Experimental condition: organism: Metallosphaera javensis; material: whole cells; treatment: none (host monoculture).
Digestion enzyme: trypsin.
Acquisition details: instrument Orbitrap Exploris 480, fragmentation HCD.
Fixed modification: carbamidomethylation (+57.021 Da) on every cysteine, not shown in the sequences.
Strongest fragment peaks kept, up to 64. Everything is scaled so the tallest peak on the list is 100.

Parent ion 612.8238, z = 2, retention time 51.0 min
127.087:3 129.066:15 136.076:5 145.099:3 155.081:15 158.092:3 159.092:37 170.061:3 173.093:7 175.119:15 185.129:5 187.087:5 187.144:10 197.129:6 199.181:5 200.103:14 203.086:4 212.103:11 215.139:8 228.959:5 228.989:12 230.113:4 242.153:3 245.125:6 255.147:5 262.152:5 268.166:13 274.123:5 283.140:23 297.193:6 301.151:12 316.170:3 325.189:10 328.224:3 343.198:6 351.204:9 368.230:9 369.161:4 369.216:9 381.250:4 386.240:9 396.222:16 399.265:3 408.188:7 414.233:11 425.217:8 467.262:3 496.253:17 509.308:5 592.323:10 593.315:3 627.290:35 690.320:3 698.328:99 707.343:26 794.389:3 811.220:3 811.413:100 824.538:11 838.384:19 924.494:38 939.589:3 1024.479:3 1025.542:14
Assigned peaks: {"y1": 175.12, "y5": 627.29, "y6": 698.33, "y7": 811.41, "y8": 924.49, "y9": 1025.54, "b2": 129.07, "b3": 200.10, "b4": 301.15, "b5": 414.23, "y1-NH3": 158.09, "y7-NH3": 794.39, "b4-H2O": 283.14, "b5-H2O": 396.22, "b6-H2O": 509.31, "a5": 386.24, "int. AT-CO": 145.10, "int. AT-H2O": 155.08, "int. AT": 173.09, "int. LA": 185.13, "int. TL-CO": 187.14, "int. TL-H2O": 197.13, "int. GAT-H2O": 212.10, "int. TL": 215.14, "int. GAT": 230.11, "int. TLL": 328.22, "int. GATL": 343.20, "immonium Y": 136.08}
Leading candidate: AGATLLAM[Oxidation]AYAR
P(correct): 0.99
Calculated monoisotopic mass: 1223.6332 Da
Precursor error: -0.2 ppm
Cleavages seen: 7 of 11
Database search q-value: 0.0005
Order not fixed by the main ion series: A1-G2, M8-A11